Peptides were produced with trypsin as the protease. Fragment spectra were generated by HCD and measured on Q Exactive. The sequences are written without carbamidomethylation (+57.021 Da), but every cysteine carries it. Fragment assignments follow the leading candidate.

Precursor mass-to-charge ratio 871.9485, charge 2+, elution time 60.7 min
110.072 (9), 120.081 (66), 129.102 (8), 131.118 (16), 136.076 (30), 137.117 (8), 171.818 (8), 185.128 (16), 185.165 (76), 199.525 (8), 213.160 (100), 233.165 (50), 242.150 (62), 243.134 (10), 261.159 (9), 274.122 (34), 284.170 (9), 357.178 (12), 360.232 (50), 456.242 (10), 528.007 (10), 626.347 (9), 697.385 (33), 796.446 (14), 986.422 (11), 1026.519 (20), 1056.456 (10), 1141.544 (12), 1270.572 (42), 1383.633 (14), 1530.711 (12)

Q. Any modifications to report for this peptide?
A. Yes, it carries a heavy SILAC label on R16.

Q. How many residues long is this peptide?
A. The peptide has 16 residues.

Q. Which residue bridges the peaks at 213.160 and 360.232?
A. Between the peaks lies a gap of 147.072, matching phenylalanine (F), for which the residue mass is 147.068.

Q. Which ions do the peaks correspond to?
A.
| m/z | ion |
|---|---|
| 120.081 | imm F |
| 185.128 | y1 |
| 185.165 | a2 |
| 213.160 | b2 |
| 233.165 | int. IF-CO |
| 242.150 | y2 |
| 243.134 | int. LE |
| 261.159 | int. IF |
| 357.178 | y3 |
| 360.232 | b3 |
| 456.242 | y4 |
| 626.347 | y6 |
| 697.385 | y7 |
| 796.446 | y8 |
| 1026.519 | y10 |
| 1141.544 | y11 |
| 1270.572 | y12 |
| 1530.711 | y14 |

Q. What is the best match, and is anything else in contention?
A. VIFLEDDDVAAVVDGR[+10.0083] (0.99)

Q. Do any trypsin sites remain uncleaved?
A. Zero missed sites.

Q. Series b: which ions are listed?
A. b2 and b3.

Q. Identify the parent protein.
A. Glutamine--fructose-6-phosphate aminotransferase [isomerizing] 1 (GFPT1, Q06210, Homo sapiens), residues 291 to 306.